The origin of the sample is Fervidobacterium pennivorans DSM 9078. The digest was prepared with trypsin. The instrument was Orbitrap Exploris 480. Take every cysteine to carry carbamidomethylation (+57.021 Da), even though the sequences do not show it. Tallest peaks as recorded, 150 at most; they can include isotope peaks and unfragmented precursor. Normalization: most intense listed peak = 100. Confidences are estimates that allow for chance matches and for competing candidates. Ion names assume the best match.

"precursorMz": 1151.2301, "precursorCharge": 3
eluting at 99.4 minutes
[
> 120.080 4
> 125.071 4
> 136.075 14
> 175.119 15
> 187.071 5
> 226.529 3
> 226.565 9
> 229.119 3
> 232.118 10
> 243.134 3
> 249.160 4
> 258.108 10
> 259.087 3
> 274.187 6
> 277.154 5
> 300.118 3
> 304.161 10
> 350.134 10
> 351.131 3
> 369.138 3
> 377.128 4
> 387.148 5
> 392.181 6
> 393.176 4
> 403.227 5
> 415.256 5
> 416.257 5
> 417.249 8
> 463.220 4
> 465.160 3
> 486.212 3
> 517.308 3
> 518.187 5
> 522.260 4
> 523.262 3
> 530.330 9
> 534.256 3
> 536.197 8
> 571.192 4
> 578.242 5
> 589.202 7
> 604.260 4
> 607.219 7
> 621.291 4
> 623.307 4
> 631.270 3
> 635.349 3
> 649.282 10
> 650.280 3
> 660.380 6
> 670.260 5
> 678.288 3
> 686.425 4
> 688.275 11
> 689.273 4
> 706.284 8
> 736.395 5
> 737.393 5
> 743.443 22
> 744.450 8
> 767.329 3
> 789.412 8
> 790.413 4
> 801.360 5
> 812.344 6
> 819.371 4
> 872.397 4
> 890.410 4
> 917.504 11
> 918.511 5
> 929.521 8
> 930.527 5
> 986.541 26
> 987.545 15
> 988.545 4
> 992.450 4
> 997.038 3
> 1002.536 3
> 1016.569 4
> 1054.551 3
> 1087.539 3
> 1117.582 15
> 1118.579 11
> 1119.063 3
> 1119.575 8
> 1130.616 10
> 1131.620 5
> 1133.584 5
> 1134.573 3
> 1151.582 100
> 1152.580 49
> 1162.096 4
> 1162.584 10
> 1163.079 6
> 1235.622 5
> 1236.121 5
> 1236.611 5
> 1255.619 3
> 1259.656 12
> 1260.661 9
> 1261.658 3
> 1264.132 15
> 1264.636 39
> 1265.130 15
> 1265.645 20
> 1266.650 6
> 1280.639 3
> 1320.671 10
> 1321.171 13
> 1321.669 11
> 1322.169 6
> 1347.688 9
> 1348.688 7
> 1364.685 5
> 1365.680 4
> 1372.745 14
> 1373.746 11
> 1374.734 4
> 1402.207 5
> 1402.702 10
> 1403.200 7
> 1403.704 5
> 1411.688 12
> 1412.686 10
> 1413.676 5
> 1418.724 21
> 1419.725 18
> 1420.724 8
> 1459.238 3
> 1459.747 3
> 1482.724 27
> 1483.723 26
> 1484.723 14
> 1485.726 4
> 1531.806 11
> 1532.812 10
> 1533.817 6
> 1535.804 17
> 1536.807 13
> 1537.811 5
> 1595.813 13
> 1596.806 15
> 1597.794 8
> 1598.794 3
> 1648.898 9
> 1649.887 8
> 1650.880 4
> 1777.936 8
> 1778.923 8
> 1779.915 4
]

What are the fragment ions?
175.119 is y1 +R; 274.187 is y2 +V; 403.227 is y3 +E; 789.412 is y7; 917.504 is y8 +K; 1016.569 is y9 +V; 1130.616 is y10 +N; 1259.656 is y11 +E; 1372.745 is y12 +L; 1535.804 is y13 +Y; 1648.898 is y14 +L; 1777.936 is y15 +E; 1162.096 is y20^2; 1235.622 is y21^2 +F; 1264.132 is y22^2 +G; 1320.671 is y23^2 +L; 1402.207 is y24^2 +Y; 187.071 is b2 +AD; 258.108 is b3 +A; 536.197 is b5 +YD; 649.282 is b6 +L; 812.344 is b7 +Y; 1255.619 is y22-NH3^2; 518.187 is b5-H2O; 631.270 is b6-H2O; 621.291 is a6; 350.134 is int DAY; 392.181 is int YDL; 463.220 is int AYDL; 465.160 is int DAYD; 120.080 is immonium F; 136.075 is immonium Y; 650.280 is b6 13C; 790.413 is y7 13C; 918.511 is y8 13C; 1131.620 is y10 13C; 1236.121 is y21^2 13C; 1260.661 is y11 13C; 1261.658 is y11 13C2; 1264.636 is y22^2 13C; 1265.130 is y22^2 13C2; 1321.171 is y23^2 13C; 1321.669 is y23^2 13C2; 1322.169 is y23^2 13C3; 1373.746 is y12 13C; 1402.702 is y24^2 13C; 1403.200 is y24^2 13C2; 1403.704 is y24^2 13C3; 1536.807 is y13 13C; 1537.811 is y13 13C2; 1649.887 is y14 13C; 1650.880 is y14 13C2

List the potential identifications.
ADAYDLYLGFSEDTLELYLENVKESAVEVR
Est. probability: 0.99
Also possible: n/a

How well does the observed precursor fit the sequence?
The expected m/z is 1151.2312, making the error -1.0 ppm.